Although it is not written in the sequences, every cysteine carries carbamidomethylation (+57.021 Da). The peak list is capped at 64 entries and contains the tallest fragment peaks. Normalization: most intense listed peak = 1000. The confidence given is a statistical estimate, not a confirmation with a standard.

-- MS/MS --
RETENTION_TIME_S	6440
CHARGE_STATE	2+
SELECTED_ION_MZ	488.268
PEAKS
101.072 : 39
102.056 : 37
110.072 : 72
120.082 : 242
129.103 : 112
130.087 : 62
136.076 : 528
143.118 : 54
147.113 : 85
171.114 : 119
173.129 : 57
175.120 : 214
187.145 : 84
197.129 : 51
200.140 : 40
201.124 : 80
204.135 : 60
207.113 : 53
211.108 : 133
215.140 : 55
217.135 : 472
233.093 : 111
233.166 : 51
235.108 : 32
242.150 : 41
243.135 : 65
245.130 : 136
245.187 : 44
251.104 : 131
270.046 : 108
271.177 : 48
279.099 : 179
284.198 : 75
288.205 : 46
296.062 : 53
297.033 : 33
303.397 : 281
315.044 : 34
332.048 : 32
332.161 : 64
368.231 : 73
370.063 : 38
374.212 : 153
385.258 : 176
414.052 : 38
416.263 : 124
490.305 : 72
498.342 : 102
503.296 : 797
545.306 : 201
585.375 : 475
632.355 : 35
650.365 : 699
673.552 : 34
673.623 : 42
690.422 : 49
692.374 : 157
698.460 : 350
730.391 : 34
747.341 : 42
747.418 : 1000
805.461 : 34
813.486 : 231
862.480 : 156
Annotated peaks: 175.120 y1 +R; 288.205 y2 +L; 416.263 y4 +GA; 503.296 y5 +S; 650.365 y6 +F; 747.418 y7 +P; 374.212 y7²⁺; 271.177 y2-NH3; 632.355 y6-H2O; 730.391 y7-NH3; 211.108 b2-H2O; 102.056 a1; 201.124 a2; 242.150 internal-GAL; 332.161 internal-PFS; 120.082 immonium F
Hits:
* [+42.0106]-SVPFSGALR (confident)
Mods: acetylation on the N-terminus; Molecular formula: C44H70N12O13; Share of listed intensity explained: 40%; Protein: Large ribosomal subunit protein mL53 (mRpL53, A1Z9J6); Species: Drosophila melanogaster; Measured neutral mass: 974.521 Da; Order taken from the database: S1-V2, G6-A7

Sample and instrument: The sample derives from Drosophila melanogaster. Peptides were generated by digestion with trypsin. Acquired with HCD fragmentation.